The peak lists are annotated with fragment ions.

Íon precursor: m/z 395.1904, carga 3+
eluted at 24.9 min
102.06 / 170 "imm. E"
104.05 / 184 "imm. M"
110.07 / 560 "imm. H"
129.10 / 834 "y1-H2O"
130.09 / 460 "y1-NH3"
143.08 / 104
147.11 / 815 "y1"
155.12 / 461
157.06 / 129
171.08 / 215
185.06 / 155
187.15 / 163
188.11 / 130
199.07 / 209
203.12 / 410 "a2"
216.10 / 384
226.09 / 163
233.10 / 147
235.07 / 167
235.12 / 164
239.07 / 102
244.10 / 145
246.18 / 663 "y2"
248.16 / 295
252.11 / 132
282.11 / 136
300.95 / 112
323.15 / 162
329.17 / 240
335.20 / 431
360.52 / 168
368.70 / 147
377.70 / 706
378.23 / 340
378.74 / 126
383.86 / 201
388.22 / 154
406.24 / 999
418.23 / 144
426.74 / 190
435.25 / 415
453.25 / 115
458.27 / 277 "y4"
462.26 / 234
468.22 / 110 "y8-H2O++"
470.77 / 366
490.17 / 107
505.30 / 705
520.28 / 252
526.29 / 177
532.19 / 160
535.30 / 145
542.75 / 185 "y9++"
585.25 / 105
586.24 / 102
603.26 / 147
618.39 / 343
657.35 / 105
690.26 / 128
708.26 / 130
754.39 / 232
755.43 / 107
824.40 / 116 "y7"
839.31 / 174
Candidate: VMENDHPDVK
How sure: very strong, 99%
Close rivals: none in contention
Mods: none | Elemental formula: C49H78N14O18S | Calculated mass: 1182.5339 Da | Error: +13.0 ppm | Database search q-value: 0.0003 | Precursor neutral mass: 1182.549 Da | Stretches of unproven order: M2-E3, N4-H6, P7-D8
Likely also present: NEANHIVASTK, charge 3, m/z 395.21; its peaks: b2 244.10, y2 248.16, y3 335.20, y4 406.24, y5 505.30, y6 618.39

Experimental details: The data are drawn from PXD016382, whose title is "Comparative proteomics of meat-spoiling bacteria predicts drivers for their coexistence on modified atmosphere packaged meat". Experimental condition: material: bacterial cells; medium: meat simulation medium; time: exponential growth phase. Protease for the digest: trypsin. Which instrument and fragmentation? Q Exactive HF-X and HCD.